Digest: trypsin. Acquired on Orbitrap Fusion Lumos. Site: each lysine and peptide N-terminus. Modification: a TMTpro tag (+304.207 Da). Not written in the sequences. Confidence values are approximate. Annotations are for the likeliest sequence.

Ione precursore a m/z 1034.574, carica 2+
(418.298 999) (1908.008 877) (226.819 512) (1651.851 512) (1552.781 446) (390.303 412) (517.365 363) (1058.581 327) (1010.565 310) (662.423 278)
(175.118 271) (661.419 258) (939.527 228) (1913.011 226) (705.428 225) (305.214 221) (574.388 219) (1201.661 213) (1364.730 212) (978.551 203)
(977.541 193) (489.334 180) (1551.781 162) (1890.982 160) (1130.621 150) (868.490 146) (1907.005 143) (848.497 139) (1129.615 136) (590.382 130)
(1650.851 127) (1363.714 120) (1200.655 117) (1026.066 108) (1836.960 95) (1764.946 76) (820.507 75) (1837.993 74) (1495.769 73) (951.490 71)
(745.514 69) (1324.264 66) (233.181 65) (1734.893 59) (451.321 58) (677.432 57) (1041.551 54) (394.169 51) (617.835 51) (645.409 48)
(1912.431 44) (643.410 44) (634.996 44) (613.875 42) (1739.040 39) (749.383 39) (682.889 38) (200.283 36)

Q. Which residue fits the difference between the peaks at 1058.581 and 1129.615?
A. The interval measures 71.034 and matches alanine (A), residue mass 71.037.

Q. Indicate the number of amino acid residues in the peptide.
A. Number of residues: 17.

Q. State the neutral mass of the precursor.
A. The m/z less the proton mass (1.00728), all multiplied by 2, is 2067.133 Da.

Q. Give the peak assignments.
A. y1 = 175.118; whole tag = 305.214; a1 = 390.303; b1 = 418.298; b2 = 517.365; b3 = 574.388; a4 = 677.432; b4 = 705.428; b5 = 868.490; b6 = 939.527; b7 = 1010.565; parent-NH3 2+ = 1026.066; y10-NH3 = 1041.551; y10 = 1058.581; y11 = 1129.615; y11 isotope = 1130.621; y12 = 1200.655; y13 = 1363.714; y15 = 1551.781; y16 = 1650.851

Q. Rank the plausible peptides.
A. IVGMYAAPSGSTLLIDR
Match probability: 0.99

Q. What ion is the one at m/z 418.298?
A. m/z 418.298 is identified as b1, representing the first residue (I), charge 1+.

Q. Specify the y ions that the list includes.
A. y1, y10, y11, y12, y13, y15 and y16.

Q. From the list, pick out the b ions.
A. b1, b2, b3, b4, b5, b6 and b7.